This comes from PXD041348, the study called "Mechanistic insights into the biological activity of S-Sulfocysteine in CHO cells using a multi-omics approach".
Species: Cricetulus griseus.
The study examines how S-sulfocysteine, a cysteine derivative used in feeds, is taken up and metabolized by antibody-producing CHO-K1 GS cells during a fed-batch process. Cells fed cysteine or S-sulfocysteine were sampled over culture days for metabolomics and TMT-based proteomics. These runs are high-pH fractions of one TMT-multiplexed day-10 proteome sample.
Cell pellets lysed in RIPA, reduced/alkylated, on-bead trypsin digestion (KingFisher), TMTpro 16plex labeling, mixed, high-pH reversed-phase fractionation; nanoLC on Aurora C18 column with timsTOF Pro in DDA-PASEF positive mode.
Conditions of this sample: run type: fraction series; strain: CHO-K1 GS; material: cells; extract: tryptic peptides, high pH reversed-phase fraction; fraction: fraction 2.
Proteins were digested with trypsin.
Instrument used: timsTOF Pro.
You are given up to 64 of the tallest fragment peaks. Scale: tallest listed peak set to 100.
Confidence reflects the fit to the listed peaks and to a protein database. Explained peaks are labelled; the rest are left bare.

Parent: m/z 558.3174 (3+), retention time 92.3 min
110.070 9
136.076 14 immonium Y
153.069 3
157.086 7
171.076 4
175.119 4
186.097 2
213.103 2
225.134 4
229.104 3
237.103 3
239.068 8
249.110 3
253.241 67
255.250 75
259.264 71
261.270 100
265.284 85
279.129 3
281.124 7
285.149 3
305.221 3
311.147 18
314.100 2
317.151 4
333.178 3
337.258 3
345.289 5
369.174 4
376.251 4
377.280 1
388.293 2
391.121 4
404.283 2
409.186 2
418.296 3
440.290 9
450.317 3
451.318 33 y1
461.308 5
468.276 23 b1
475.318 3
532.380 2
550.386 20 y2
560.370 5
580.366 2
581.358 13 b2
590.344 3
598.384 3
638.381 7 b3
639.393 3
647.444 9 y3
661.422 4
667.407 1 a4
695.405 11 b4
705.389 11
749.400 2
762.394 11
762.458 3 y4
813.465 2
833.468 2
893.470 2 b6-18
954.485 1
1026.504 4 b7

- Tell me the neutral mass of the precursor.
  Result 1671.930 Da; calc: (m/z − 1.00728) × 3.

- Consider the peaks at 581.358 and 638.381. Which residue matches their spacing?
  Gap of 57.023 observed, consistent with residue mass 57.021 for glycine (G).

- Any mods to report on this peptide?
  Yes, this peptide has a TMTpro tag on the N-terminus and a TMTpro tag on K10.

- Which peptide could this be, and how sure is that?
  [TMTpro]-YLGGTDDPVK[TMTpro], probability 99%

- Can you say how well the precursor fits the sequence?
  Calculation gives m/z 558.3182, hence an error of -1.5 ppm.